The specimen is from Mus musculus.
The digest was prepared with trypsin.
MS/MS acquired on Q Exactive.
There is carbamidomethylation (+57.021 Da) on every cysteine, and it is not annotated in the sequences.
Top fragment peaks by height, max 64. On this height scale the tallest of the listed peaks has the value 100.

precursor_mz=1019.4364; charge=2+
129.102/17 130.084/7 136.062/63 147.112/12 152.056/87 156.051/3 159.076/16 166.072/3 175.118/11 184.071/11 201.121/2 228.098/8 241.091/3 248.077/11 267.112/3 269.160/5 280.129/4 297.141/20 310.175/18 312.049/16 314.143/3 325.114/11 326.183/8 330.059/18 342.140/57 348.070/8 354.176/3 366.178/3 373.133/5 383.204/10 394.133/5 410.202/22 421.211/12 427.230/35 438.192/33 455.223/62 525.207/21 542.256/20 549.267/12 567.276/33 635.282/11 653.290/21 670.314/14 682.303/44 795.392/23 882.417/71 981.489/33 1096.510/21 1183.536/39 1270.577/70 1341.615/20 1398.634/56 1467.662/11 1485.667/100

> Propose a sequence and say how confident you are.
TGS(+79.97)NISGASSDVSLDEQYK (98%)

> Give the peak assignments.
147.11 is y1, 310.18 is y2, 567.28 is y4, 682.30 is y5, 795.39 is y6, 882.42 is y7, 981.49 is y8, 1096.51 is y9, 1183.54 is y10, 1270.58 is y11, 1341.62 is y12, 1398.63 is y13, 1485.67 is y14, 159.08 is b2, 129.10 is y1-H2O, 130.08 is y1-NH3, 421.21 is y3-NH3, 549.27 is y4-H2O, 1467.66 is y14-H2O, 228.10 is b3-H3PO4, 342.14 is b4-H3PO4, 455.22 is b5-H3PO4, 542.26 is b6-H3PO4, 670.31 is b8-H3PO4, 201.12 is internal-IS, 373.13 is internal-DEQ

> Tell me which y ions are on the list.
y1, y2, y4, y5, y6, y7, y8, y9, y10, y11, y12, y13 and y14.

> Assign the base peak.
Ion y14 is the peak at m/z 1485.667: the last 14 residues (SGASSDVSLDEQYK), charge 1+.